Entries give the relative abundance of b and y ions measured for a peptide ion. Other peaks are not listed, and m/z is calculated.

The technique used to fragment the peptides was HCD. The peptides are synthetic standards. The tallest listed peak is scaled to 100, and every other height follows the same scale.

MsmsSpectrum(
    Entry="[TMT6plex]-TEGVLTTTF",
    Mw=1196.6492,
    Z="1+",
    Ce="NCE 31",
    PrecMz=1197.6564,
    peak_list=[(267.1339,2,"y2"),(331.2179,12,"b1"),(460.2605,30,"b2"),(517.2819,42,"b3"),(616.3503,100,"b4"),(729.4344,81,"b5"),(830.4821,44,"b6"),(931.5298,20,"b7"),(1032.5775,12,"b8")]
)

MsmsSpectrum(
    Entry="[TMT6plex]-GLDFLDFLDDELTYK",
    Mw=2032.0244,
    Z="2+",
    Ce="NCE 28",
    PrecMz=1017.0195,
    peak_list=[(147.1128,26,"y1"),(287.1917,5,"b1"),(310.1761,61,"y2"),(400.2757,10,"b2"),(411.2238,56,"y3"),(515.3027,65,"b3"),(524.3079,25,"y4"),(653.3505,27,"y5"),(662.3711,20,"b4"),(768.3774,23,"y6"),(775.4551,34,"b5"),(883.4044,10,"y7"),(890.4821,100,"b6"),(996.4884,5,"y8"),(1037.5505,54,"b7"),(1143.5569,21,"y9"),(1150.6345,33,"b8"),(1258.5837,6,"y10"),(1265.6615,35,"b9"),(1371.6678,3,"y11"),(1380.6885,38,"b10"),(1509.7311,39,"b11"),(1518.7362,15,"y12"),(1622.8151,20,"b12"),(1633.7632,2,"y13"),(1723.8628,12,"b13"),(1886.9261,2,"b14")]
)

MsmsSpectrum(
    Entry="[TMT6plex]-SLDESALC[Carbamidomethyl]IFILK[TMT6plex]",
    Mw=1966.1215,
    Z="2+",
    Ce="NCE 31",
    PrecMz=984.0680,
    peak_list=[(317.2022,28,"b1"),(376.2757,100,"y1"),(430.2863,23,"b2"),(489.3598,81,"y2"),(545.3132,100,"b3"),(602.4438,38,"y3"),(674.3558,38,"b4"),(749.5123,51,"y4"),(761.3879,27,"b5"),(832.4250,42,"b6"),(862.5963,20,"y5"),(945.5090,47,"b7"),(1022.6270,34,"y6"),(1105.5397,34,"b8"),(1135.7111,20,"y7"),(1206.7482,11,"y8"),(1218.6238,29,"b9"),(1293.7802,16,"y9"),(1365.6921,27,"b10"),(1422.8228,26,"y10"),(1478.7762,21,"b11"),(1537.8497,9,"y11"),(1591.8604,13,"b12"),(1650.9338,4,"y12")]
)

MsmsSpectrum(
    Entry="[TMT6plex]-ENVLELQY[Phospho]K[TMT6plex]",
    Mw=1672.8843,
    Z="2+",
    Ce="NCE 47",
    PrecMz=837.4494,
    peak_list=[(359.2128,67,"b1"),(376.2757,32,"y1"),(473.2557,100,"b2"),(572.3242,54,"b3"),(619.3054,12,"y2"),(685.4082,28,"b4"),(747.3640,1,"y3"),(814.4508,32,"b5"),(860.4481,4,"y4"),(927.5349,5,"b6"),(1055.5934,2,"b7")]
)

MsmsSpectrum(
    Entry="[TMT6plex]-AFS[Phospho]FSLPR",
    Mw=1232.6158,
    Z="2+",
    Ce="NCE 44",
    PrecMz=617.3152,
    peak_list=[(175.1190,86,"y1"),(272.1717,100,"y2"),(301.2073,83,"b1"),(385.2558,18,"y3"),(448.2757,39,"b2"),(472.2878,11,"y4"),(619.3562,13,"y5")]
)

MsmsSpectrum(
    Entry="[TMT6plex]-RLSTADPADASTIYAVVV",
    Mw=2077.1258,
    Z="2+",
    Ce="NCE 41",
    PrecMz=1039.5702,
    peak_list=[(217.1547,6,"y2"),(386.2713,6,"b1"),(578.8116,89,"b9^2"),(614.3302,40,"b10^2"),(657.8462,27,"b11^2"),(687.4351,1,"b4"),(708.3701,33,"b12^2"),(758.4722,4,"b5"),(764.9120,7,"b13^2"),(873.4991,100,"b6"),(1041.5890,3,"b8"),(1156.6160,13,"b9"),(1227.6531,3,"b10"),(1314.6851,3,"b11"),(1415.7328,3,"b12")]
)

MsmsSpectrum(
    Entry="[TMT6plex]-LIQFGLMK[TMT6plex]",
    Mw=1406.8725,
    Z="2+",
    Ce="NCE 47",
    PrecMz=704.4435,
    peak_list=[(343.2543,100,"b1"),(376.2757,31,"y1"),(456.3383,38,"b2"),(507.3162,20,"y2"),(584.3969,28,"b3"),(620.4003,5,"y3"),(677.4218,12,"y4"),(731.4653,6,"b4"),(788.4868,12,"b5"),(824.4902,7,"y5"),(901.5709,3,"b6"),(952.5488,2,"y6"),(1065.6328,1,"y7")]
)

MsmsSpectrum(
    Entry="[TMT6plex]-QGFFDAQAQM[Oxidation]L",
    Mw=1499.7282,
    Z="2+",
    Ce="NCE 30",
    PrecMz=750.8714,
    peak_list=[(279.1373,100,"y2"),(358.2288,14,"b1"),(407.1959,13,"y3"),(415.2502,7,"b2"),(478.2330,8,"y4"),(562.3187,41,"b3"),(709.3871,32,"b4"),(824.4140,98,"b5"),(895.4511,58,"b6"),(1023.5097,99,"b7"),(1094.5469,66,"b8"),(1222.6053,50,"b9")]
)

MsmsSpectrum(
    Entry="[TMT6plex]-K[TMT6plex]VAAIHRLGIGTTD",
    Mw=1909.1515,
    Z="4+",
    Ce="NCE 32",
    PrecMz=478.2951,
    peak_list=[(134.0448,49,"y1"),(235.0925,35,"y2"),(294.2177,5,"b1^2"),(343.7519,6,"b2^2"),(379.2704,12,"b3^2"),(412.2765,12,"b7^3"),(414.7890,17,"b4^2"),(449.9712,3,"b8^3"),(468.9783,26,"b9^3"),(471.3311,13,"b5^2"),(506.6730,26,"b10^3"),(525.6802,100,"b11^3"),(539.8605,4,"b6^2"),(559.3627,69,"b12^3"),(593.0453,19,"b13^3"),(702.9638,1,"b9^2"),(788.0166,5,"b11^2"),(838.5404,3,"b12^2")]
)

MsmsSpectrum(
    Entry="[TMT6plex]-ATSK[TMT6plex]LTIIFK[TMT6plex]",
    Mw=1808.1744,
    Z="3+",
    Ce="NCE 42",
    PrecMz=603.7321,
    peak_list=[(301.2073,27,"b1"),(376.2757,100,"y1"),(402.2550,14,"b2"),(423.7761,23,"b4^2"),(480.3181,23,"b5^2"),(489.2870,7,"b3"),(523.3442,59,"y2"),(530.8420,68,"b6^2"),(587.3840,34,"b7^2"),(636.4282,54,"y3"),(643.9260,22,"b8^2"),(704.4706,5,"y8^2"),(717.4603,11,"b9^2"),(749.5123,15,"y4"),(754.9944,4,"y9^2"),(846.5449,4,"b4"),(850.5599,18,"y5"),(963.6440,8,"y6"),(1060.6766,7,"b6")]
)

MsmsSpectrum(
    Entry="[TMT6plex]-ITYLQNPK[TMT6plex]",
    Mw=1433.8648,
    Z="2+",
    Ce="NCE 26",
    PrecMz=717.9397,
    peak_list=[(343.2543,69,"b1"),(376.2757,10,"y1"),(444.3019,29,"b2"),(473.3285,100,"y2"),(587.3714,37,"y3"),(607.3653,33,"b3"),(715.4300,35,"y4"),(720.4493,41,"b4"),(828.5141,28,"y5"),(848.5079,44,"b5"),(962.5508,66,"b6"),(991.5774,25,"y6"),(1059.6036,2,"b7"),(1092.6251,72,"y7")]
)

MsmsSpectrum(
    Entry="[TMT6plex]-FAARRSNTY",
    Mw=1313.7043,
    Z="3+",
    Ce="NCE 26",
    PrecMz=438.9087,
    peak_list=[(182.0812,100,"y1"),(283.1288,24,"y2"),(338.2106,12,"b4^2"),(377.2386,30,"b1"),(416.2612,27,"b5^2"),(448.2757,39,"b2"),(459.7772,18,"b6^2"),(469.7438,15,"y8^2"),(516.7986,9,"b7^2"),(519.3129,12,"b3"),(567.3225,9,"b8^2"),(640.3049,18,"y5")]
)

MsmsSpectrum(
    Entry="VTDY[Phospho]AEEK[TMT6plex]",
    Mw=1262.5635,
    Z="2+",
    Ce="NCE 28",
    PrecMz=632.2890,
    peak_list=[(201.1234,26,"b2"),(316.1503,21,"b3"),(376.2757,75,"y1"),(474.7175,5,"y5^2"),(505.3183,88,"y2"),(532.2310,69,"y6^2"),(559.1800,39,"b4"),(582.7548,96,"y7^2"),(630.2171,28,"b5"),(634.3609,100,"y3"),(705.3980,75,"y4"),(759.2597,17,"b6"),(888.3022,15,"b7"),(948.4277,31,"y5"),(1063.4546,49,"y6"),(1164.5023,4,"y7")]
)

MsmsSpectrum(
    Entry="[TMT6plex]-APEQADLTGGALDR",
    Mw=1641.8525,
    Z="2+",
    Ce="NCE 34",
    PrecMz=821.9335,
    peak_list=[(175.1190,51,"y1"),(290.1459,2,"y2"),(301.2073,100,"b1"),(398.2601,2,"b2"),(474.2671,2,"y4"),(527.3027,16,"b3"),(531.2885,5,"y5"),(588.3100,10,"y6"),(655.3613,8,"b4"),(671.8335,14,"y13^2"),(689.3577,9,"y7"),(726.3984,7,"b5"),(802.4418,60,"y8"),(841.4253,49,"b6"),(917.4687,10,"y9"),(954.5094,10,"b7"),(988.5058,12,"y10"),(1055.5570,6,"b8"),(1112.5785,4,"b9"),(1116.5643,13,"y11"),(1240.6371,9,"b11"),(1245.6069,6,"y12"),(1342.6598,85,"y13"),(1353.7212,3,"b12"),(1468.7480,17,"b13")]
)